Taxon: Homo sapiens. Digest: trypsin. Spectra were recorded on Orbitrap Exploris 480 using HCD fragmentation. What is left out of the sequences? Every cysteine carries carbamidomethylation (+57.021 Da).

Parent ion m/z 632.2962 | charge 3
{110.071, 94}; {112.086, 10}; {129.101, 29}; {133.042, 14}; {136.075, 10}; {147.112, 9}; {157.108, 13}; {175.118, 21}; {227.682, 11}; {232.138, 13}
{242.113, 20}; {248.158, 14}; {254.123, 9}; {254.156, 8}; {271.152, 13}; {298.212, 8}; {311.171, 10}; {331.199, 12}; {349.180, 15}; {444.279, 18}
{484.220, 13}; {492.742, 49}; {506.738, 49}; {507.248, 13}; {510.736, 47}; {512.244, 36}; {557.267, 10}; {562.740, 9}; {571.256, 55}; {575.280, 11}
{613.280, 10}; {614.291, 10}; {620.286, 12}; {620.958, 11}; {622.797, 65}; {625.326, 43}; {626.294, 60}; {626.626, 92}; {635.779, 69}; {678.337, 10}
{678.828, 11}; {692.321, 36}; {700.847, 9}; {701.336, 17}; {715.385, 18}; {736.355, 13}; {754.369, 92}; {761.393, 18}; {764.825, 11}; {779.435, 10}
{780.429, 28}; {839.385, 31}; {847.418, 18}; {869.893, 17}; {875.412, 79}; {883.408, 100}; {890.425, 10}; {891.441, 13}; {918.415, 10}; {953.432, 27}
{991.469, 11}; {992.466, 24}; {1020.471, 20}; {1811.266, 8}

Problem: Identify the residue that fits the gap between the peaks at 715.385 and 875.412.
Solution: The distance between the peaks is 160.027, which fits the residue mass of cysteine (C) with carbamidomethylation, 160.031.

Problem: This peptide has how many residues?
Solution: The peptide has 16 residues.

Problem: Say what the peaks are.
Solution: 175.118 = y1, 349.180 = y3, 512.244 = y4, 625.326 = y5, 754.369 = y6, 883.408 = y7, 1020.471 = y8, 510.736 = y8(2+), 764.825 = y13(2+), 869.893 = y15(2+), 254.156 = b2, 715.385 = b7, 875.412 = b8, 506.738 = b9(2+), 571.256 = b10(2+), 635.779 = b11(2+), 692.321 = b12(2+), 157.108 = y1-18, 736.355 = y6-18, 562.740 = b10-17(2+), 847.418 = a8, 626.294 = parent-18(3+), 626.626 = parent-17(3+), 110.071 = H immonium, 112.086 = R-17 immonium, 133.042 = C(cam) immonium, 136.075 = Y immonium

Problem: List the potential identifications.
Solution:
1) RPLGFGSCHEELYSSR (firm, 99%)

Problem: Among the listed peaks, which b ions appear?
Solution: b2, b7, b8, b9, b10, b11 and b12.

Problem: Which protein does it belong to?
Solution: DISP complex protein LRCH3 (LRCH3, Q96II8), residues 289 to 304.

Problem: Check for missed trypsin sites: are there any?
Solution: Zero missed sites.

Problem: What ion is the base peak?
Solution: Ion y7 is the peak at m/z 883.408: the last 7 residues (EELYSSR), charge 1+.